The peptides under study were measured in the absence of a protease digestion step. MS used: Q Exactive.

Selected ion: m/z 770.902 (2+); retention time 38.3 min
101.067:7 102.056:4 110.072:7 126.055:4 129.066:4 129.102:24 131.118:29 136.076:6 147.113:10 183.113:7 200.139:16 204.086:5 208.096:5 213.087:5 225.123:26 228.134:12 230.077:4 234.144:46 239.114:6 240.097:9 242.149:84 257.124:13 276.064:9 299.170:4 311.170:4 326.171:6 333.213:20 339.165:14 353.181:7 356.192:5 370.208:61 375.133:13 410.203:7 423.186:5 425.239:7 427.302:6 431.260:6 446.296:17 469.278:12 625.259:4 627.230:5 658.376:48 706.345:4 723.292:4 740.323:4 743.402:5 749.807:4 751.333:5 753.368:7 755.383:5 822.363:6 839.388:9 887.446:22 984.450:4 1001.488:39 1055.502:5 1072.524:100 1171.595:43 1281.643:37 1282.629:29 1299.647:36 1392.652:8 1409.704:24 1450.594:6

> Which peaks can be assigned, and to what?
147.113 is y1 +K; 234.144 is y2 +S; 333.213 is y3 +V; 446.296 is y4 +L; 658.376 is y6 +PD; 887.446 is y8 +DN; 1001.488 is y9 +N; 1072.524 is y10 +A; 1171.595 is y11 +V; 1299.647 is y12 +Q; 242.149 is b2 +IQ; 370.208 is b3 +Q; 469.278 is b4 +V; 129.102 is y1-H2O; 1055.502 is y10-NH3; 1281.643 is y12-H2O; 1282.629 is y12-NH3; 1409.704 is y13-H2O; 225.123 is b2-NH3; 353.181 is b3-NH3; 200.139 is internal QV-CO; 213.087 is internal PD; 228.134 is internal QV; 230.077 is internal ND; 257.124 is internal QQ; 299.170 is internal QVA; 326.171 is internal PDL; 356.192 is internal QQV; 425.239 is internal PDLV

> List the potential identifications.
IQQVANDNPDLVSK - near certain

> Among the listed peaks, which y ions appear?
y1, y2, y3, y4, y6, y8, y9, y10, y11 and y12.